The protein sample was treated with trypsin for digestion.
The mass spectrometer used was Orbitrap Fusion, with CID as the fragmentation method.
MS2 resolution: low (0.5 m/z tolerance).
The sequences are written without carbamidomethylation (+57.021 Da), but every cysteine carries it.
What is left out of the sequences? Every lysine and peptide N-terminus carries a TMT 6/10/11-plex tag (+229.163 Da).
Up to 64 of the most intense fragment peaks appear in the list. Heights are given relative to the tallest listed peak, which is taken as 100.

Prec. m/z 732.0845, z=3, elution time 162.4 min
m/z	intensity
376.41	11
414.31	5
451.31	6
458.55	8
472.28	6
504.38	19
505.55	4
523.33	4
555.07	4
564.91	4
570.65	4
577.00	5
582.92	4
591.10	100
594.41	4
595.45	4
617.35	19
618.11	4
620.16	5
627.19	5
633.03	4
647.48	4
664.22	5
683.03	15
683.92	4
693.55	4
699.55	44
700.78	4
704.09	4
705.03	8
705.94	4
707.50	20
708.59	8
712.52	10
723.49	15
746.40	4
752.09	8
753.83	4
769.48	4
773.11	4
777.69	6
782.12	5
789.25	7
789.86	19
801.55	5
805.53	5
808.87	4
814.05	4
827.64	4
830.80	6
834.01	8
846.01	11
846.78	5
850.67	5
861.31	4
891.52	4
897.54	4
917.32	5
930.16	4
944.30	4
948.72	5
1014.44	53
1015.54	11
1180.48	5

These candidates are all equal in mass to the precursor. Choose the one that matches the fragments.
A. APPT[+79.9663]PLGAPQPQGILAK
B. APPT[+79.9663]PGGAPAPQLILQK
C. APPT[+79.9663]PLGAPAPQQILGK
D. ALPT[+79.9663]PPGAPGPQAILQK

Option D: ALPT[+79.9663]PPGAPGPQAILQK. Totals of matched b and y ions: 6 for A, 8 for B, 7 for C and 10 for D.

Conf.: 0.99
Fragment matches:
  376.41 y1
  504.38 y2
  617.35 y3
  801.55 y5
  591.10 y9 2+
  752.09 y13 2+
  414.31 b2
  1014.44 b8
  789.86 b14 2+
  846.01 b15 2+
  712.52 y4-H2O
  594.41 b4-H3PO4
  458.55 b8-H3PO4 2+
  699.55 precursor-H3PO4 3+
  505.55 y2 M+1
  1015.54 b8 M+1